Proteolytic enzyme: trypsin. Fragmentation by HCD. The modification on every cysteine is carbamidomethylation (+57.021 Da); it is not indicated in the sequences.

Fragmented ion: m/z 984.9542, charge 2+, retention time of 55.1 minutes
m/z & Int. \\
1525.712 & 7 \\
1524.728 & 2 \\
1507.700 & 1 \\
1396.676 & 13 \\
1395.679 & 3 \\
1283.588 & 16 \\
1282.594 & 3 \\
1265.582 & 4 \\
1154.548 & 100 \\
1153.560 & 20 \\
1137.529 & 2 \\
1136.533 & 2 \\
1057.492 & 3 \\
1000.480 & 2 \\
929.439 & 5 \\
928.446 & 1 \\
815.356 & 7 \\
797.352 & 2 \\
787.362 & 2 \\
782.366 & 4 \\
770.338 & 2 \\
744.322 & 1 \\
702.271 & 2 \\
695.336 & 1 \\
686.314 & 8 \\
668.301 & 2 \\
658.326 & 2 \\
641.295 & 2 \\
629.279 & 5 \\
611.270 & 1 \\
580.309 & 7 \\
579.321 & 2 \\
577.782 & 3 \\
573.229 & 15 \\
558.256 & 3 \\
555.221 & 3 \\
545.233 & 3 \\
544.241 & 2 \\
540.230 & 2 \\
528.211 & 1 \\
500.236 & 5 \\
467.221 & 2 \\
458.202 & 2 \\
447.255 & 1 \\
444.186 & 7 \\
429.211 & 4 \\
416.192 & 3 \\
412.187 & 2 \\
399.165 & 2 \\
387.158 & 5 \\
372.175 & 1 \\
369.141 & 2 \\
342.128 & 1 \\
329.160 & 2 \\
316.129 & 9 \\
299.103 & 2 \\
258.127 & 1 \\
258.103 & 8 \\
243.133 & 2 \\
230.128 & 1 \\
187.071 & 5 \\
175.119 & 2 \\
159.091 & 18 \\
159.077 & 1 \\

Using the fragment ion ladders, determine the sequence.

Charge 2+ and m/z 984.9542 put the neutral mass of the precursor at 1967.894 Da.

y-ion series, C-terminus onward, starting at 19.018 (water plus a proton):
y1 175.119: +156.101 = R
y3 467.221: +292.102 = a gap, perhaps E + Y
y4 580.309: +113.088 = L/I
y5 695.336: +115.027 = D
y6 782.366: +87.030 = S
y7 929.439: +147.073 = F
y8 1000.480: +71.041 = A
y9 1057.492: +57.012 = G
y10 1154.548: +97.056 = P
y11 1283.588: +129.040 = E
y12 1396.676: +113.088 = L/I
y13 1525.712: +129.036 = E
From the final y ion to the whole peptide (MH+): 443.19 = a gap, left open

b ladder from the N-terminus, baseline proton = 1.007:
b? 187.071: +186.064 = a gap, perhaps W, or A + D, or E + G
b? 444.186: +257.115 = a gap, perhaps A + W, or E + Q
b? 573.229: +129.043 = E
b? 686.314: +113.085 = L/I
b? 815.356: +129.042 = E

From these steps alone: [186.064][257.115]ELEPGAFSDL[292.102]R. I and L are not distinguished.

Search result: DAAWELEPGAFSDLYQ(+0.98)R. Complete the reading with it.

DA weighs 186.064, for the gap of 186.064.
AW weighs 257.116, for the gap of 257.115.
YQ(+0.98) weighs 292.106, for the gap of 292.102.
Total: 1967.890 Da calculated, 1967.894 Da from the precursor.

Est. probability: 99%
Marked peaks: 1154.55 -> y10+ | 159.09 -> imm(W) | 1283.59 -> y11+ | 573.23 -> b5+ | 1396.68 -> y12+ | 316.13 -> int WE | 686.31 -> b6+ | 444.19 -> b4+ | 580.31 -> y4+ | 1525.71 -> y13+ | 815.36 -> b7+ | 929.44 -> y7+ | 187.07 -> b2+ | 782.37 -> y6+ | 429.21 -> int WEL | 1265.58 -> y11-H2O+ | 1057.49 -> y9+ | 558.26 -> int WELE | 555.22 -> b5-H2O+ | 545.23 -> a5+ | 416.19 -> a4+ | 577.78 -> y10++ | 458.20 -> int AAWE | 467.22 -> y3+ | 175.12 -> y1+ | 1000.48 -> y8+ | 243.13 -> int EL | 797.35 -> b7-H2O+ | 329.16 -> int AAW | 1137.53 -> y10-NH3+ | 1136.53 -> y10-H2O+ | 787.36 -> a7+ | 668.30 -> b6-H2O+ | 159.08 -> a2+ | 1507.70 -> y13-H2O+ | 695.34 -> y5+ | 372.18 -> int ELE